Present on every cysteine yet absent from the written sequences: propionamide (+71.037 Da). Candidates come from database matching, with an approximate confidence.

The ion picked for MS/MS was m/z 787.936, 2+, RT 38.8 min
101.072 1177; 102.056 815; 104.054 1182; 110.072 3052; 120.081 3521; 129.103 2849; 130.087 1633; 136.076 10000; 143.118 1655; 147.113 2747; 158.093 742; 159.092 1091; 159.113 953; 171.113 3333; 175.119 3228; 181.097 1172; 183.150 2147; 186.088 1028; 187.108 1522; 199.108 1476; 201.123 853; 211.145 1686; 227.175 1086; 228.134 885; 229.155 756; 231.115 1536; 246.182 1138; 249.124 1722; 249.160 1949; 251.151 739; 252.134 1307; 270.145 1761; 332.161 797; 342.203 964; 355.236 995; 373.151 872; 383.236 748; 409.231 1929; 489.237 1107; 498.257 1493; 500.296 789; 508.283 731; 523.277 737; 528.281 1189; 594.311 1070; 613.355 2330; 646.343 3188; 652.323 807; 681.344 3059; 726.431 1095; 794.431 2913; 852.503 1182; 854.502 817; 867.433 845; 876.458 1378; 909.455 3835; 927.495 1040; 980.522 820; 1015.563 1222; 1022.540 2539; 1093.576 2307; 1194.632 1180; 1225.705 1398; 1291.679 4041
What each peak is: 110.072 (H immonium), 143.118 (a2), 158.093 (y1-17), 171.113 (b2), 175.119 (y1), 252.134 (internal PTA-18), 270.145 (internal PTA), 342.203 (internal LDI), 409.231 (y3), 498.257 (internal PTALD), 523.277 (y4), 594.311 (y5), 646.343 (y12^2), 681.344 (y6), 794.431 (y7), 909.455 (y8), 1022.540 (y9), 1093.576 (y10), 1194.632 (y11), 1291.679 (y12)
Top hit: GLLPTALDISANPHR (0.99)
Modifications: none | Calculated monoisotopic mass: 1573.8576 Da | Bonds covered: 12 of 14 | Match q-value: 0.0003 | Observed mass: 1573.857 Da | Order not shown by the fragments: G1-L2, P13-H14

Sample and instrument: The protein sample was treated with trypsin for digestion. The experiment used Q Exactive as its mass spectrometer.